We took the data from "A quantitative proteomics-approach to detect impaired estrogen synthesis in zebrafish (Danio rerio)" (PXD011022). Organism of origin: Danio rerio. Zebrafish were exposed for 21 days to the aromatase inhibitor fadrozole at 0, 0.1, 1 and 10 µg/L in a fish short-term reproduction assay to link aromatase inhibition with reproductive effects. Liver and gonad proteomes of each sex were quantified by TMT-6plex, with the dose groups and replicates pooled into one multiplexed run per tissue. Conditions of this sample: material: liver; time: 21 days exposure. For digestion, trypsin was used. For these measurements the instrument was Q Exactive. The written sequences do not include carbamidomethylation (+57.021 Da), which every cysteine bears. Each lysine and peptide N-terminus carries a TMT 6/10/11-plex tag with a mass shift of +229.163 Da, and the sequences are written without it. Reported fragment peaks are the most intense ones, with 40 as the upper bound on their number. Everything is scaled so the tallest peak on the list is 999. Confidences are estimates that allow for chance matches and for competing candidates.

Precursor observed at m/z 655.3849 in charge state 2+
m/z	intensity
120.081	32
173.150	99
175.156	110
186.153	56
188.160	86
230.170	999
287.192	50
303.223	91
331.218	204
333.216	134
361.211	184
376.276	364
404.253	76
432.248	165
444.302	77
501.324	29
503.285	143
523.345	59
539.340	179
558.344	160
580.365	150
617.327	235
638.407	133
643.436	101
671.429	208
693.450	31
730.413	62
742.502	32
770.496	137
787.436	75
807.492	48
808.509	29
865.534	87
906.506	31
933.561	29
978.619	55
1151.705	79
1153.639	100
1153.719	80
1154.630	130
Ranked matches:
1) MAANLGFK	99%
Modifications: only the fixed ones
Intensity explained: 54%
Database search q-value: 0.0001
Species: Danio rerio
Residues whose order the peaks leave open: none
Peaks accounted for: 120.081 = imm. F; 230.170 = cleaved tag; 333.216 = a1+; 361.211 = b1+; 376.276 = y1+; 404.253 = y5++; 432.248 = b2+; 503.285 = b3+; 523.345 = y2+; 580.365 = y3+; 617.327 = b4+; 693.450 = y4+; 730.413 = b5+; 787.436 = b6+; 807.492 = y5+